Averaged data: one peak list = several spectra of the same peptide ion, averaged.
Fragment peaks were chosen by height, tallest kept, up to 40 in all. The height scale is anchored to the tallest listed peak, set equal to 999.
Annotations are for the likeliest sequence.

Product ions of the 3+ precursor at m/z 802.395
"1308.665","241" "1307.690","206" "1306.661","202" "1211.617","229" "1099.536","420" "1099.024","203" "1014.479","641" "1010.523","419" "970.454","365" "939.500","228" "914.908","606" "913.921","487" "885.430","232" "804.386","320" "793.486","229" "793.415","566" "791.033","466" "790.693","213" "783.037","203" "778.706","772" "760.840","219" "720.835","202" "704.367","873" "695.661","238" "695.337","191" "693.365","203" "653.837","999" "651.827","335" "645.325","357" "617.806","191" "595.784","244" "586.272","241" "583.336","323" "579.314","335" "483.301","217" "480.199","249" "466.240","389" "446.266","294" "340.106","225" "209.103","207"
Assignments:
y13^2	720.835
y18^2	885.430
y19^2 +G	913.921
y20^2 +L	970.454
y23^2 +GLS	1099.024
y24^3 +H	778.706
b2 +AH	209.103
b5 +GLS	466.240
b6 +L	579.314
b8 +GG	693.365
b15^2	651.827
b16^2 +S	695.337
b14-18^2	586.272
b18-18^2	793.415
y23^2 isotope	1099.536
Candidates, best first: {"AHGLSLGGGAGSSHLSVDASNAHFR": "probable, 90%"}
Elemental formula: C101H157N35O34; Share of listed intensity explained: 37%; Bond coverage: 9 of 24

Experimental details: The sample was obtained from Zea mays. How were the ions fragmented? By CID.